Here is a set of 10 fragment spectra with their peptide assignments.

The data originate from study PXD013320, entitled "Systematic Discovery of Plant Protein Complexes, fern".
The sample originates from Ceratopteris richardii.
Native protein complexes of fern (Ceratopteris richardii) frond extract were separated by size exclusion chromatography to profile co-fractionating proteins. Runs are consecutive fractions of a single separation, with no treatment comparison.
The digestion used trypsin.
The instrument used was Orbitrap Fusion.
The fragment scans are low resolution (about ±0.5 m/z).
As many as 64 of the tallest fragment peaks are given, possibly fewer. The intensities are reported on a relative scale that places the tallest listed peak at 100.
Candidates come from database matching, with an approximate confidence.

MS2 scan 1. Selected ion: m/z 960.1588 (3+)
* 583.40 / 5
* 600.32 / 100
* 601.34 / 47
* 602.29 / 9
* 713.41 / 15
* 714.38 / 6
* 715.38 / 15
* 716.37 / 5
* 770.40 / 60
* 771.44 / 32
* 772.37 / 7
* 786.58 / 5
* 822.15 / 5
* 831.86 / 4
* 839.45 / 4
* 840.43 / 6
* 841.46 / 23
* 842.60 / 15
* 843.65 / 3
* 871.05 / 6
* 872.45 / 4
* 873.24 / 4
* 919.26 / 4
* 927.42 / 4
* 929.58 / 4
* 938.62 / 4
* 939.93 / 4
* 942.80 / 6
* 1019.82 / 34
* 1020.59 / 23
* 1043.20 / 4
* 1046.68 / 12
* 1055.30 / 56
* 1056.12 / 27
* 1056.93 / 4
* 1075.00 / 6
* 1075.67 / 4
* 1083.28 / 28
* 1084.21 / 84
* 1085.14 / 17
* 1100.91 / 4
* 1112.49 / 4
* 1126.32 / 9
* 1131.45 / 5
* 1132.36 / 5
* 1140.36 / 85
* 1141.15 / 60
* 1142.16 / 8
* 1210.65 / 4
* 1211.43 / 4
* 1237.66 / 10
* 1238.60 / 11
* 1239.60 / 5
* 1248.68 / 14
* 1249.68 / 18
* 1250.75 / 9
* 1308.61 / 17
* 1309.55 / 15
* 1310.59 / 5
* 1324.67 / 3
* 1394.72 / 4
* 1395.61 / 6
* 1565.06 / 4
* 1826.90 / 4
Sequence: SIDDGLNPDPNVAPSFADVLAGIPSLQR (90%)
Elemental formula: C126H200N34O43
Mass error: +1.3 ppm
What each peak is: y5 600.32, y6 713.41, y6 isotope 714.38, b7 715.38, b7 isotope 716.37, y7 770.40, y7 isotope 771.44, y8 841.46, y8 isotope 842.60, y17^2+ 871.05, b9 927.42, b20^2+ 1019.82, b21^2+ 1055.30, b23^2+ 1140.36, b12 1237.66, b13 1308.61, b13 isotope 1309.55

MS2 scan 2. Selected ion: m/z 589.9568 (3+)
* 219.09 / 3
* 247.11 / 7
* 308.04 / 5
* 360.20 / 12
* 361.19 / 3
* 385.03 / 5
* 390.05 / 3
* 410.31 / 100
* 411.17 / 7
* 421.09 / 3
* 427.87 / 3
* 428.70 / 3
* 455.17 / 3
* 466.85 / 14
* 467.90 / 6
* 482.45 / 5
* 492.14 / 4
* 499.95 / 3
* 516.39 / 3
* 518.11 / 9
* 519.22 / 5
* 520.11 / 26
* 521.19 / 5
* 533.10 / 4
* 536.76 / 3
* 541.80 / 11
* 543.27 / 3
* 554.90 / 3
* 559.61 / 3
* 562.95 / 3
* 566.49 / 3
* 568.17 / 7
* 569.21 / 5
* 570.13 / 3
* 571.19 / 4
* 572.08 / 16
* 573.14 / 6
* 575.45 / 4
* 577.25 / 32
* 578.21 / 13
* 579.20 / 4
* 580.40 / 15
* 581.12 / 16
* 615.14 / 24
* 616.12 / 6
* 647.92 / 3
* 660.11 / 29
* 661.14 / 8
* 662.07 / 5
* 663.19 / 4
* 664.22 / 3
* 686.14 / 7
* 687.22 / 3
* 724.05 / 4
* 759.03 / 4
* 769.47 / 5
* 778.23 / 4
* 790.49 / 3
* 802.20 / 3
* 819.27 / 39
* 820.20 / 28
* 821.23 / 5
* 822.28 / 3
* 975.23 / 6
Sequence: FDDNSFSVGLAPETLR (90%)
Elemental formula: C78H118N20O27
Mass error: +0.6 ppm
What each peak is: y8^2+ 428.70, b4 492.14, y4 518.11, b10^2+ 541.80, b11^2+ 577.25, y5 615.14, y5 isotope 616.12, y6 686.14, y6 isotope 687.22

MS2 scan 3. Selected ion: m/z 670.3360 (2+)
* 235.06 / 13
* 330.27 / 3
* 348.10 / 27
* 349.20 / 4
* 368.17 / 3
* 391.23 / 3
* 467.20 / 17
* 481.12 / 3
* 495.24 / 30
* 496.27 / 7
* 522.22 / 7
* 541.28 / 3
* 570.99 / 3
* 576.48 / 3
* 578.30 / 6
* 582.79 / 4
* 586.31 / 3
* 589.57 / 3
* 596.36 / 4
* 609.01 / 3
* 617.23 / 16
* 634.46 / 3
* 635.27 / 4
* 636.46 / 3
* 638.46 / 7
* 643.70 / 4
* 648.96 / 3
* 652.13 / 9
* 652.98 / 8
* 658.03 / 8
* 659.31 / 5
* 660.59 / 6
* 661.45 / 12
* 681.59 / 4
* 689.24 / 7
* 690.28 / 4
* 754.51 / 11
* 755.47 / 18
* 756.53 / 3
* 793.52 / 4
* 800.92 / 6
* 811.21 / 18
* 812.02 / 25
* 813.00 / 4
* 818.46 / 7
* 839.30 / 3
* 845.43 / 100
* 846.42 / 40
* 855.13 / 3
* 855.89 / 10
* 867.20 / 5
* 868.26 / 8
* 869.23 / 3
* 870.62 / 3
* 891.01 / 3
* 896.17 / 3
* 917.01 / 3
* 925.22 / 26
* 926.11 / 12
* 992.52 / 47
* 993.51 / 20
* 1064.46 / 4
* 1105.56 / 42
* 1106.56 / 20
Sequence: SM[Oxidation]LFPLLMEDK (99%)
Elemental formula: C60H98N12O18S2
Mass error: +0.8 ppm
What each peak is: b2 235.06, b3-H2O 330.27, b3 348.10, y3 391.23, a4 467.20, b4 495.24, b4 isotope 496.27, y4 522.22, y5-H2O 617.23, y5 635.27, precursor-H2O^2+ 661.45, b7 818.46, y7 845.43, y7 isotope 846.42, y8 992.52, y8 isotope 993.51, y9 1105.56, y9 isotope 1106.56

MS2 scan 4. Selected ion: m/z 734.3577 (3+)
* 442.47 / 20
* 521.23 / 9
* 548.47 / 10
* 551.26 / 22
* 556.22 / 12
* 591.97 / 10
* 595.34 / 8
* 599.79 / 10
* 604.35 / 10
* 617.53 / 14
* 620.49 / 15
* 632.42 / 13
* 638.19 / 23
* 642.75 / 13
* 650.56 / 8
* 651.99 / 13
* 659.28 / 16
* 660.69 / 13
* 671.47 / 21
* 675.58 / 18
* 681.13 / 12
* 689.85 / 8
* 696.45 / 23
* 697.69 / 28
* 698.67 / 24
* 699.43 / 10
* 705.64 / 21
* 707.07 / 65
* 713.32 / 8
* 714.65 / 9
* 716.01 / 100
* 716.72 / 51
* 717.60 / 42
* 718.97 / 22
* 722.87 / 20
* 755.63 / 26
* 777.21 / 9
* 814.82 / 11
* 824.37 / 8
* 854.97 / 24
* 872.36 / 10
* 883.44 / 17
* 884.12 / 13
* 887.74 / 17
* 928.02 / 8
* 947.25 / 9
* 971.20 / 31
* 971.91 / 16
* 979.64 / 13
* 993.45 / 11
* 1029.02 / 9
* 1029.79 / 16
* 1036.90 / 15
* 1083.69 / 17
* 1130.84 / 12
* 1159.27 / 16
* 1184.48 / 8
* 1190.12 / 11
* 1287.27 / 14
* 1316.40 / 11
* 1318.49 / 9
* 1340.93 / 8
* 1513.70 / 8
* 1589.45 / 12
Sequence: KDQSSEGEKEAEPDDKPIAK (99%)
Elemental formula: C91H149N25O38
Mass error: +0.8 ppm
What each peak is: b11^2+ 595.34, y6 671.47, y16^2+ 872.36, y8 883.44, b16^2+ 887.74, y18^2+ 979.64, y10 1083.69, b12 1318.49, y12 1340.93

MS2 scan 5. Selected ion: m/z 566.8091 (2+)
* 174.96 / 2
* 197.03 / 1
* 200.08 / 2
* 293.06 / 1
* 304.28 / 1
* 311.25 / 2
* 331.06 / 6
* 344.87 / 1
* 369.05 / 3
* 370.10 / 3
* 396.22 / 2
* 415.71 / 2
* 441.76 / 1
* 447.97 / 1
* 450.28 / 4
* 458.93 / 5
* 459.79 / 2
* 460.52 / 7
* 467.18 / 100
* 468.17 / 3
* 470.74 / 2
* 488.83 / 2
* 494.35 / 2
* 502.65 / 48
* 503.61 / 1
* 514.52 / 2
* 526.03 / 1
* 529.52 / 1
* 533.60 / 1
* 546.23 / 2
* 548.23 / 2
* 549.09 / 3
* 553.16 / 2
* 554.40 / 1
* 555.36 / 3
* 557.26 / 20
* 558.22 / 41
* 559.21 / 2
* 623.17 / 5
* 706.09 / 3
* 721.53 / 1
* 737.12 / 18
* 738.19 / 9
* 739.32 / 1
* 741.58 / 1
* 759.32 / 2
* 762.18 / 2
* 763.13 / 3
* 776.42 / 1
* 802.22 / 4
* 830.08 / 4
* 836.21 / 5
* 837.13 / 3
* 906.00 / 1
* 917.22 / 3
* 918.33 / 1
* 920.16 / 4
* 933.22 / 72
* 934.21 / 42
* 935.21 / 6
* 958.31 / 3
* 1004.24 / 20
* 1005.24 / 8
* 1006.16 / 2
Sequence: KAPVNYEGVR (99%)
Elemental formula: C50H81N15O15
Mass error: -0.0 ppm
What each peak is: y1 174.96, b2 200.08, y3 331.06, y6^2+ 369.05, y8^2+ 467.18, y9^2+ 502.65, y5 623.17, y6 737.12, y6 isotope 738.19, b7 802.22, y7 836.21, y7 isotope 837.13, y8 933.22, y8 isotope 934.21, b9 958.31, y9 1004.24, y9 isotope 1005.24

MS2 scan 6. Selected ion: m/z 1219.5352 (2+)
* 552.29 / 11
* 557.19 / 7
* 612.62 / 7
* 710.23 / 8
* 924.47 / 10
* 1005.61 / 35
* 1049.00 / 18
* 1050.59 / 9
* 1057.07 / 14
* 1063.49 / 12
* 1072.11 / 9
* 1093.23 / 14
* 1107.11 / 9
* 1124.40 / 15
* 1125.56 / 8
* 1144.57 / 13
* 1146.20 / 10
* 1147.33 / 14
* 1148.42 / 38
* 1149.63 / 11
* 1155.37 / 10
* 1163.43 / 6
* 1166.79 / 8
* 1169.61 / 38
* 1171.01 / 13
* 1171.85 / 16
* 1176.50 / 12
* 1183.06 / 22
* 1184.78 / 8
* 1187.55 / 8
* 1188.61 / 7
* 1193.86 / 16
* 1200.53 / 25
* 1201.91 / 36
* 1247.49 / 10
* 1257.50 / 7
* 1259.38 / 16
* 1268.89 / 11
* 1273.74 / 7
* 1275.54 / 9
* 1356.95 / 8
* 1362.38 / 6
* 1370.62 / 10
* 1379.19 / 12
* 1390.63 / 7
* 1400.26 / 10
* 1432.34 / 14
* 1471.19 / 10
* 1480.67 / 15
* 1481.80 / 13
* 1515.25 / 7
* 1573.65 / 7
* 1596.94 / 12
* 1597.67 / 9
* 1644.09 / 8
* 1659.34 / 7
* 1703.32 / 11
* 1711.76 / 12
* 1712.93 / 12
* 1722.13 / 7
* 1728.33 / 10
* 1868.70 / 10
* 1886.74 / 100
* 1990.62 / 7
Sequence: EALDWLDDNQNAEKEDFEEK (90%)
Elemental formula: C104H152N26O42
Mass error: +0.0 ppm
What each peak is: y4 552.29, b6-H2O 710.23, y7 924.47, y16^2+ 1005.61, y9 1124.40, y9 isotope 1125.56, y19^2+ 1155.37, b10 1200.53, y12 1480.67, y12 isotope 1481.80, b16-H2O 1868.70, b16 1886.74

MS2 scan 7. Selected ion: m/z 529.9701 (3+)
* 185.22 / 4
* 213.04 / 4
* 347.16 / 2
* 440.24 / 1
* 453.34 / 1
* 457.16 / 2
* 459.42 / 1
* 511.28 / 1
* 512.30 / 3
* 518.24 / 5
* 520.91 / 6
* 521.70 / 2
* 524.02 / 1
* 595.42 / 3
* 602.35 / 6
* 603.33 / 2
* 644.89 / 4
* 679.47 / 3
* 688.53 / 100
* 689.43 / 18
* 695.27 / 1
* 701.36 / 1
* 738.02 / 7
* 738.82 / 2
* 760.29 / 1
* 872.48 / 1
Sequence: LVSVEVDKETGVGKK (90%)
Elemental formula: C69H122N18O24
Mass error: +0.3 ppm
What each peak is: a2 185.22, b2 213.04, y11^2+ 595.42, y12^2+ 644.89, y13-H2O^2+ 679.47, y13^2+ 688.53, y14^2+ 738.02

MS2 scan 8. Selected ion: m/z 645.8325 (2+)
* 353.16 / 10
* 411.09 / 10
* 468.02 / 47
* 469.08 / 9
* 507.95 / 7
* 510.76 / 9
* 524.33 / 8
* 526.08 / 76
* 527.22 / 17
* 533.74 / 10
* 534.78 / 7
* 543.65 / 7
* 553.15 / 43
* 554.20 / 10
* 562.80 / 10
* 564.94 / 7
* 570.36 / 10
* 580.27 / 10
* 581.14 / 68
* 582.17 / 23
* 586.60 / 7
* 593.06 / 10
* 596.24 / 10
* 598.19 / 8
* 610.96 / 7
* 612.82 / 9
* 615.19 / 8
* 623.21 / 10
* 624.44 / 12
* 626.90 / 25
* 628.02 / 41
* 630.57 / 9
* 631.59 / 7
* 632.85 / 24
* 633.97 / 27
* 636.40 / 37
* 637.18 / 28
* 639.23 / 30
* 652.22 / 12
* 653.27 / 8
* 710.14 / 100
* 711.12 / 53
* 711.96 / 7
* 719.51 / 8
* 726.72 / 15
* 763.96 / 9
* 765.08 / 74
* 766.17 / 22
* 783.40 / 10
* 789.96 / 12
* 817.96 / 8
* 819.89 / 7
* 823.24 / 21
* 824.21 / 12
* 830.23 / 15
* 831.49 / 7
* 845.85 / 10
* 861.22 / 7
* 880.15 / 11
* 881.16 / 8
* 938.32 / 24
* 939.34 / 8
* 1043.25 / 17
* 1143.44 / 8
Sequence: [Gln->pyro-Glu]-QLGADIAIDYTK (99%)
Elemental formula: C58H91N13O20
Mass error: +0.1 ppm
What each peak is: b4 353.16, y3 411.09, b5 468.02, b5 isotope 469.08, y4-H2O 507.95, y4 526.08, y4 isotope 527.22, y10^2+ 533.74, b6 581.14, b6 isotope 582.17, precursor-H2O^2+ 636.40, y5 639.23, b7 652.22, y6 710.14, y6 isotope 711.12, b8 765.08, b8 isotope 766.17, y7 823.24, y7 isotope 824.21, b9 880.15, b9 isotope 881.16, y8 938.32, y8 isotope 939.34, b10 1043.25

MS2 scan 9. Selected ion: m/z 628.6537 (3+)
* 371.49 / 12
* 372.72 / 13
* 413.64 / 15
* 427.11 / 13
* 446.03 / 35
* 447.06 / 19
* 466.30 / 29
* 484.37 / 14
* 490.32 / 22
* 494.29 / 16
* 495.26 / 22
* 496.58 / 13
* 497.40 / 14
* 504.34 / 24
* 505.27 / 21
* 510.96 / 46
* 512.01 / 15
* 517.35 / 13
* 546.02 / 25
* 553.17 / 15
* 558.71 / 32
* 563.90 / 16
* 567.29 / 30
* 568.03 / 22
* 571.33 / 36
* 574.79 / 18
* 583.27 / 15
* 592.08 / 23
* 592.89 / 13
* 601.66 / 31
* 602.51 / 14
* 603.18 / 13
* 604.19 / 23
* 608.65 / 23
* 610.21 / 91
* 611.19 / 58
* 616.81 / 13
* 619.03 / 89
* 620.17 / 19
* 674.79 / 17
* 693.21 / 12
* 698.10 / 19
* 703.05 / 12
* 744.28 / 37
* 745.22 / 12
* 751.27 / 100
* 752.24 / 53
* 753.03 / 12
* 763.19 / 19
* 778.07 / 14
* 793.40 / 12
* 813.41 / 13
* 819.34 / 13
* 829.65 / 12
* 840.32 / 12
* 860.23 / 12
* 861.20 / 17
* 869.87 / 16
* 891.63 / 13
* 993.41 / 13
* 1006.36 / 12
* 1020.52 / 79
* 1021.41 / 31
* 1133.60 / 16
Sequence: SPVSIFIM[Oxidation]ELFNEDVK (99%)
Elemental formula: C86H134N18O27S
Mass error: +0.3 ppm
What each peak is: b8^2+ 446.03, b5 484.37, y4 490.32, y8^2+ 497.40, b9^2+ 510.96, b10^2+ 567.29, y5 604.19, b12^2+ 698.10, b7 744.28, b7 isotope 745.22, y6 751.27, y6 isotope 752.24, y8 993.41, b9 1020.52, b9 isotope 1021.41, b10 1133.60

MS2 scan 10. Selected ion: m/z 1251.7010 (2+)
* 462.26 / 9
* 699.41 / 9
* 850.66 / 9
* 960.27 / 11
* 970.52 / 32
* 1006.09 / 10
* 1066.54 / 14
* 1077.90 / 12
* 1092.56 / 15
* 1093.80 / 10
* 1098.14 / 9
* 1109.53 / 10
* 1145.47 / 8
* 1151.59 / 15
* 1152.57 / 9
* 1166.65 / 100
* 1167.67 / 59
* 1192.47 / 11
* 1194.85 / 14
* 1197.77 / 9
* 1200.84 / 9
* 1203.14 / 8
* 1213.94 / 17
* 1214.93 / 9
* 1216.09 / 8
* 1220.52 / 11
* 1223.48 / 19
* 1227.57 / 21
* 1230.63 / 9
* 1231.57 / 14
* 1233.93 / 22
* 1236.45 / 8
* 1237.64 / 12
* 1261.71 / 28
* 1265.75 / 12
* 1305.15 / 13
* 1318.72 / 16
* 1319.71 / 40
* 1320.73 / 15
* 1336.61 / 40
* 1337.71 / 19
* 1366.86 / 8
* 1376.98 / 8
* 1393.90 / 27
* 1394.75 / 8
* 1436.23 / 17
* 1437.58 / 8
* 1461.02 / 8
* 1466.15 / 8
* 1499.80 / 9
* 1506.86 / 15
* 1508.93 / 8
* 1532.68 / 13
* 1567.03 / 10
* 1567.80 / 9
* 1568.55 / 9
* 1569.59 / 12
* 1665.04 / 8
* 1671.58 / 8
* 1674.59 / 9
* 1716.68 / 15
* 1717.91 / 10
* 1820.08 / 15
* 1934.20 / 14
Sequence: QLQEAIANQLQVPVPAQVISIDK (90%)
Elemental formula: C111H188N30O35
Mass error: +0.8 ppm
What each peak is: y4 462.26, y9 970.52, b10-NH3 1092.56, b10 1109.53, y11 1166.65, y11 isotope 1167.67, b11-NH3 1220.52, b11 1237.64, y12 1265.75, b12-H2O 1318.72, b12-NH3 1319.71, b12-NH3 isotope 1320.73, b12 1336.61, b12 isotope 1337.71, y13 1393.90, y13 isotope 1394.75, y14 1506.86, b14 1532.68, y17 1820.08